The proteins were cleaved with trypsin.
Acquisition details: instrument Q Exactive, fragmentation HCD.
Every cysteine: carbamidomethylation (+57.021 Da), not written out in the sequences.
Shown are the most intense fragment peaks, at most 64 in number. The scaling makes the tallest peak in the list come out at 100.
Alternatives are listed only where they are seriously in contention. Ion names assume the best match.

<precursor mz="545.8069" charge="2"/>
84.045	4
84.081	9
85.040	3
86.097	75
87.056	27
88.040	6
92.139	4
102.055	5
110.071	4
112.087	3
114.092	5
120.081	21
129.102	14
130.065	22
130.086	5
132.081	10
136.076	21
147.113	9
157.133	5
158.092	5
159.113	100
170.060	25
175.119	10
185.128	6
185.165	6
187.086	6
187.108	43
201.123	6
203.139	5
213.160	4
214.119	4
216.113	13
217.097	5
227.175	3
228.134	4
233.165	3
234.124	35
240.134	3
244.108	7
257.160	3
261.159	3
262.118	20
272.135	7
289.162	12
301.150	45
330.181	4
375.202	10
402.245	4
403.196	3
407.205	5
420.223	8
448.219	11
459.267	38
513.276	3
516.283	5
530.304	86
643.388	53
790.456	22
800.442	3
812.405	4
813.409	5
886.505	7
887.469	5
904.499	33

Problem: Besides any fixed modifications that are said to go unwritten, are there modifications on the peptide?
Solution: The answer is no.

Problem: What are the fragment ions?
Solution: y1+ at 175.119 | y3+ at 289.162 | y4+ at 402.245 | y5+ at 459.267 | y6+ at 530.304 | y7+ at 643.388 | y8+ at 790.456 | y9+ at 904.499 | b2+ at 187.108 | b3+ at 301.150 | b4+ at 448.219 | y1-NH3+ at 158.092 | y3-NH3+ at 272.135 | y6-NH3+ at 513.276 | y9-NH3+ at 887.469 | a2+ at 159.113 | a4+ at 420.223 | internal-IA-CO at 157.133 | internal-IA at 185.128 | internal-VN at 214.119 | internal-GLG at 228.134 | internal-FI-CO at 233.165 | internal-NF-CO at 234.124 | internal-FI at 261.159 | internal-NF at 262.118 | internal-NFI at 375.202 | imm L/I at 86.097 | imm N at 87.056 | imm R-NH3 at 112.087 | imm F at 120.081

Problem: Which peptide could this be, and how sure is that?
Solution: SVNFIAGLGGR (0.99)

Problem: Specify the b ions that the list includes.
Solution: b2, b3 and b4.

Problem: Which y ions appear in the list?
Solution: y1, y3, y4, y5, y6, y7, y8 and y9.

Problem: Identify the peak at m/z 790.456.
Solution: What appears at m/z 790.456 is y8+, namely the last 8 residues (FIAGLGGR), charge 1+.

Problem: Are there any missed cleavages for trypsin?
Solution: None.